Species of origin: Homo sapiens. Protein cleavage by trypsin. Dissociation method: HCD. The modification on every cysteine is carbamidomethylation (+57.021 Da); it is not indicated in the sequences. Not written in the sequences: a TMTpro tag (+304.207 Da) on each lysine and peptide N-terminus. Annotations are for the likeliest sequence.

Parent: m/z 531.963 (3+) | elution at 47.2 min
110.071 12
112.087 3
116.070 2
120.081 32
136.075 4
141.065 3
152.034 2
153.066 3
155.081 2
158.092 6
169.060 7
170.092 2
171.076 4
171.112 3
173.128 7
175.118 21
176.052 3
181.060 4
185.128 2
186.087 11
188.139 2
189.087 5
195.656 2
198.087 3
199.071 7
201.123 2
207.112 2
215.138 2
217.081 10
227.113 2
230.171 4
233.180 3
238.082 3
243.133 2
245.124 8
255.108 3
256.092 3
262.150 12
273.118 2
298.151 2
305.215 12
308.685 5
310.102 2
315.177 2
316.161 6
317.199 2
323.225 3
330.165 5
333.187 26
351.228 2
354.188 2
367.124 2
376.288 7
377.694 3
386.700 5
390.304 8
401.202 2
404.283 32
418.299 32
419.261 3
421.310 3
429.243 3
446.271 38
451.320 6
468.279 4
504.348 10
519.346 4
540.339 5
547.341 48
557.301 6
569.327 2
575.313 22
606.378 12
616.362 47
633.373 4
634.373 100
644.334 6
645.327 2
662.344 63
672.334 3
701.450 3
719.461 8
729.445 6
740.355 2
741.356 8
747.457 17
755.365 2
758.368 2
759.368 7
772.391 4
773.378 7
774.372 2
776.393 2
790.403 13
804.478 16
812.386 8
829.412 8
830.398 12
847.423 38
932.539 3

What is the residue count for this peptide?
The peptide has 12 residues.

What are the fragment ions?
175.118: y1 | 262.150: y2 | 333.187: y3 | 446.271: y4 | 575.313: y5 | 662.344: y6 | 790.403: y7 | 847.423: y8 | 418.299: b1 | 547.341: b2 | 634.373: b3 | 747.457: b4 | 804.478: b5 | 932.539: b6 | 158.092: y1-NH3 | 245.124: y2-NH3 | 315.177: y3-H2O | 316.161: y3-NH3 | 429.243: y4-NH3 | 557.301: y5-H2O | 644.334: y6-H2O | 772.391: y7-H2O | 773.378: y7-NH3 | 386.700: y7-H2O(2+) | 829.412: y8-H2O | 830.398: y8-NH3 | 616.362: b3-H2O | 729.445: b4-H2O | 390.304: a1 | 519.346: a2 | 606.378: a3 | 719.461: a4 | 171.112: internal LG | 173.128: internal SL-CO | 185.128: internal LA | 186.087: internal GQ | 189.087: internal ES-CO | 199.071: internal ES-H2O | 201.123: internal SL | 215.138: internal EL-CO | 217.081: internal ES | 243.133: internal EL | 255.108: internal GQS-H2O | 273.118: internal GQS | 330.165: internal ESL | 401.202: internal SELA | 112.087: R-NH3 immonium | 305.215: tag ion

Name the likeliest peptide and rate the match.
LESLGQSELASR
Match confidence: confident, 99%

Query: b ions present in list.
b1, b2, b3, b4, b5 and b6.

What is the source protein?
Maspardin (SPG21, Q9NZD8), residues 188 to 199.

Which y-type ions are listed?
y1, y2, y3, y4, y5, y6, y7 and y8.

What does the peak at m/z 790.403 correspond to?
m/z 790.403 = y7; the last 7 residues (QSELASR), charge 1+.